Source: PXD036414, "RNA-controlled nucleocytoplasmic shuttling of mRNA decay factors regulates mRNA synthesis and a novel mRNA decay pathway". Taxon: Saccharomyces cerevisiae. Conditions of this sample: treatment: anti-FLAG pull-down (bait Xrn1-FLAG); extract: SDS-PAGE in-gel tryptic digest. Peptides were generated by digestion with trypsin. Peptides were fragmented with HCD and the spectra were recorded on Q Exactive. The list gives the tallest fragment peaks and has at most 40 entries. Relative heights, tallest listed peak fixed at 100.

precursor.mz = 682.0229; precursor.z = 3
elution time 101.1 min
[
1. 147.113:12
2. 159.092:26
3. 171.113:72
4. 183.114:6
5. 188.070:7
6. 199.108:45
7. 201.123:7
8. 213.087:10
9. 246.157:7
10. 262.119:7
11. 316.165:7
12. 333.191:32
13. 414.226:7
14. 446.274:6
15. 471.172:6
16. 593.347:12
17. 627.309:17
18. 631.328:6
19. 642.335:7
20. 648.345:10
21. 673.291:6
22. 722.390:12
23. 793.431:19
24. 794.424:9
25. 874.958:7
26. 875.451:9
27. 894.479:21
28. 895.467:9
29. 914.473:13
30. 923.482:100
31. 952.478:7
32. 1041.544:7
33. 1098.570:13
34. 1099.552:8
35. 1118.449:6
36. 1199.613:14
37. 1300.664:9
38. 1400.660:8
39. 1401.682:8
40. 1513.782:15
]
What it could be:
- TPPPTHLTTGFTAEFIWK: 99%
Formula: C98H142N22O26 | Monoisotopic mass: 2043.0466 Da | Mass error: +0.2 ppm | Matched intensity: 74% | Cleavages seen: 15 of 17 | Source protein: ATP-dependent helicase NAM7 (NAM7, P30771)
Annotated peaks:
y1	147.113
imm W	159.092
a2	171.113
b2	199.108
b6 2+	316.165
y2	333.191
b8-H2O 2+	414.226
y3	446.274
y4	593.347
b6	631.328
y17 3+	648.345
y5	722.390
y6	793.431
y15 2+	874.958
y7	894.479
y16-H2O 2+	914.473
y16 2+	923.482
y8	1041.544
y9	1098.570
y10	1199.613
y11	1300.664